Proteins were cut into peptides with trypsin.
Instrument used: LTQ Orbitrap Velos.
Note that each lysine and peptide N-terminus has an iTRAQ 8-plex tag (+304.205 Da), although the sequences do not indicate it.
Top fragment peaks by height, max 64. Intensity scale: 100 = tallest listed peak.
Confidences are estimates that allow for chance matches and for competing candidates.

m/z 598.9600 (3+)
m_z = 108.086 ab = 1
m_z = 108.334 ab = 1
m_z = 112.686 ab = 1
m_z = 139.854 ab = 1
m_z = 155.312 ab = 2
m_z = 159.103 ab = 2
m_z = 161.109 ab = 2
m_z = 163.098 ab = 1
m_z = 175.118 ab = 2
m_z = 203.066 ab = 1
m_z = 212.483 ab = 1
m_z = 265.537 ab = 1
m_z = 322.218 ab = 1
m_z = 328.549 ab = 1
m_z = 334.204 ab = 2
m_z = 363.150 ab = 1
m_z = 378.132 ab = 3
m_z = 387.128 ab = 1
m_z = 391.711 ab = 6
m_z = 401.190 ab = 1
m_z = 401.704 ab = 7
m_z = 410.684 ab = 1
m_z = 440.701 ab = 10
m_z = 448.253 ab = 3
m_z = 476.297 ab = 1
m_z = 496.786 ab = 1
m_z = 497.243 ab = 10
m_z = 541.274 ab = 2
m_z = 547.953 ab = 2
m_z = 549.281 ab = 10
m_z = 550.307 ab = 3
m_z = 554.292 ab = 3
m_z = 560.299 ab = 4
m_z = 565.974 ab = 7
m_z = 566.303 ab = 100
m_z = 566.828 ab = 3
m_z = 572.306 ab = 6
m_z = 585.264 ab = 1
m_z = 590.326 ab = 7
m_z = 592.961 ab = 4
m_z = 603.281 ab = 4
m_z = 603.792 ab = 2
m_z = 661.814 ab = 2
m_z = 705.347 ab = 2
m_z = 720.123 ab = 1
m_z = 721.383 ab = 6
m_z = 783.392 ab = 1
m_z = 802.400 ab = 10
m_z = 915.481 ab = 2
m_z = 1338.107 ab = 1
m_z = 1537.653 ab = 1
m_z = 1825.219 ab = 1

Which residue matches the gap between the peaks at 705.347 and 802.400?
The spacing comes out at 97.053. That corresponds to proline (P), residue mass 97.053.

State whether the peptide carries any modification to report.
Yes. The peptide carries the following: phosphorylation on S3.

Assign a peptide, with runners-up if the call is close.
RHS[Phospho]DLPDSGVATR (99%)

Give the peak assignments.
y1 = 175.12, y6 = 590.33, y7 = 705.35, y8 = 802.40, y8++ = 401.70, y9 = 915.48, b4++ = 440.70, b5++ = 497.24, b7++ = 603.28, y6-H2O = 572.31, b3-H3PO4++ = 334.20, b4-H3PO4++ = 391.71, b5-H3PO4++ = 448.25, b6-H3PO4++ = 496.79, b7-H3PO4++ = 554.29, precursor-H3PO4+++ = 566.30, precursor-H2O+++ = 592.96, int(DS) = 203.07

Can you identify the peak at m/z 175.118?
That peak, m/z 175.118, is y1: the last residue (R), charge 1+.

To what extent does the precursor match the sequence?
Error in ppm: -8.2 (calculated m/z 598.9649).

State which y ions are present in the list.
y1, y6, y7, y8 and y9.